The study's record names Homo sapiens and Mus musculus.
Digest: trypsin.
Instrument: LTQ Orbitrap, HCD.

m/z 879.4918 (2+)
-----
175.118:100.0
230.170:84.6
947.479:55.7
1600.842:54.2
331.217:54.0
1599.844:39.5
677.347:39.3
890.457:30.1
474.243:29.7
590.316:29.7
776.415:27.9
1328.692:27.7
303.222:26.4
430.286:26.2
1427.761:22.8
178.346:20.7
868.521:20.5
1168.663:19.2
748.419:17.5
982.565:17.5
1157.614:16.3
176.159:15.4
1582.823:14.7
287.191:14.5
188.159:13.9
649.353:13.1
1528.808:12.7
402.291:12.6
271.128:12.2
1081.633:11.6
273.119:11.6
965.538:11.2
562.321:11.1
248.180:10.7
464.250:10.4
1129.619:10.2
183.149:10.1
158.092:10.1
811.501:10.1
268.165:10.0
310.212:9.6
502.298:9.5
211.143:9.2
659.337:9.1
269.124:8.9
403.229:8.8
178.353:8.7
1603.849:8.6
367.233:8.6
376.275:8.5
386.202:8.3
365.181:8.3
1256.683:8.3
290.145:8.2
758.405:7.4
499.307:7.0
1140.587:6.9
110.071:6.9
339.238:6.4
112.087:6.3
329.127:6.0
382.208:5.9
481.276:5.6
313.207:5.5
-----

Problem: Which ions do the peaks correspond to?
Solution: 175.118 is y1 +R | 290.145 is y2 +D | 403.229 is y3 +L | 502.298 is y4 +V | 811.501 is y7 +PLV | 868.521 is y8 +G | 982.565 is y9 +N | 1081.633 is y10 +V | 1168.663 is y11 +S | 1328.692 is y12 +C[Carbamidomethyl] | 1427.761 is y13 +V | 331.217 is b1 +[TMT6plex]-T | 430.286 is b2 +V | 590.316 is b3 +C[Carbamidomethyl] | 677.347 is b4 +S | 776.415 is b5 +V | 890.457 is b6 +N | 947.479 is b7 +G | 1157.614 is b9 +PL | 1256.683 is b10 +V | 158.092 is y1-NH3 | 273.119 is y2-NH3 | 386.202 is y3-NH3 | 965.538 is y9-NH3 | 659.337 is b4-H2O | 758.405 is b5-H2O | 1140.587 is b9-NH3 | 303.222 is a1 | 402.291 is a2 | 562.321 is a3 | 649.353 is a4 | 748.419 is a5 | 1129.619 is a9 | 183.149 is int PL-CO | 211.143 is int PL | 268.165 is int GPL | 269.124 is int NGP | 310.212 is int PLV | 367.233 is int GPLV | 382.208 is int NGPL | 112.087 is imm. R-NH3 | 230.170 is intact tag

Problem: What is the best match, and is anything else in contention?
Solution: [TMT6plex]-TVC[Carbamidomethyl]SVNGPLVVLDR
Estimated probability: 99%

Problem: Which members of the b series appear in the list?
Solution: b1, b2, b3, b4, b5, b6, b7, b9 and b10.